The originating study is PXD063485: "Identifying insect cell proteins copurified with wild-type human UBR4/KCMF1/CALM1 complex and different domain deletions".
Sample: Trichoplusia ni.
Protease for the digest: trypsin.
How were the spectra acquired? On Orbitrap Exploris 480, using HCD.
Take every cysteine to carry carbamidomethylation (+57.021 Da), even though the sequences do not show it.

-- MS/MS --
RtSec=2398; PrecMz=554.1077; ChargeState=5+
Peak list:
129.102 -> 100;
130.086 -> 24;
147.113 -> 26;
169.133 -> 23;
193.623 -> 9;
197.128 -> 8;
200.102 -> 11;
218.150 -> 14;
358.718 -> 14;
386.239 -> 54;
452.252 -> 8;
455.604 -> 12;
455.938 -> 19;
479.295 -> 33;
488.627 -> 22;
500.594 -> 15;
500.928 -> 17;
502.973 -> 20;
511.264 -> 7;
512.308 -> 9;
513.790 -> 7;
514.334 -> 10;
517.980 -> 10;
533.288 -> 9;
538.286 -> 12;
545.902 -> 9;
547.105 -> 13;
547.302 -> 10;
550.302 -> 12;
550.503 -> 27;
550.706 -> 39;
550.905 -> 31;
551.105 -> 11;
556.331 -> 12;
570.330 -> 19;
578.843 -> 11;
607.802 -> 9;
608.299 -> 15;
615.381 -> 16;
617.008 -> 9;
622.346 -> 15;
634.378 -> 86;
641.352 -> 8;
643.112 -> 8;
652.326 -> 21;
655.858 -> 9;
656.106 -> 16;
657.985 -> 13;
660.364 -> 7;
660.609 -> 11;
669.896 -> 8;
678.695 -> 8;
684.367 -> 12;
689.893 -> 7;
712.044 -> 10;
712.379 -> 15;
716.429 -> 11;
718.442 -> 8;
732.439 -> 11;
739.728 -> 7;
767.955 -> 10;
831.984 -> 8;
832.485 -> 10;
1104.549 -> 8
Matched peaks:
  147.113 y1 +K
  218.150 y2 +A
  386.239 y4 +PA
  193.623 y4²⁺
  514.334 y5 +K
  615.381 y6 +T
  716.429 y7 +T
  358.718 y7²⁺
  1104.549 y11
  652.326 y13²⁺ +AQ
  500.594 y15³⁺ +PV
  513.790 b9²⁺
  570.330 b10²⁺ +L
  634.378 b11²⁺ +K
  455.604 b12³⁺ +P
  732.439 b13²⁺ +V
  488.627 b13³⁺
  767.955 b14²⁺ +A
  512.308 b14³⁺
  831.984 b15²⁺ +Q
  622.346 b17³⁺ +SN(deam)
  641.352 b18³⁺ +G
  684.367 b19³⁺ +E
  129.102 y1-H2O
  130.086 y1-NH3
  607.802 y12-H2O²⁺
  608.299 y12-NH3²⁺
  550.503 parent-H2O⁵⁺
  550.706 parent-NH3⁵⁺
  169.133 internal PV-CO
  197.128 internal PV
  200.102 internal AQ
  455.938 b12³⁺+i
  500.928 y15³⁺+i
  550.905 parent-NH3⁵⁺+i
  551.105 parent-NH3⁵⁺+2i
  832.485 b15²⁺+i
Candidates, best first:
1. LLERAREGTLKPVAQSN(deam)GETTKPAAK (high, 90%)
Molecular formula: C118H204N36O40 | Error: -0.5 ppm | Bond coverage: 15 of 25 | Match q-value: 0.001 | Stretches of unproven order: L1-T9, S16-N17, P23-A24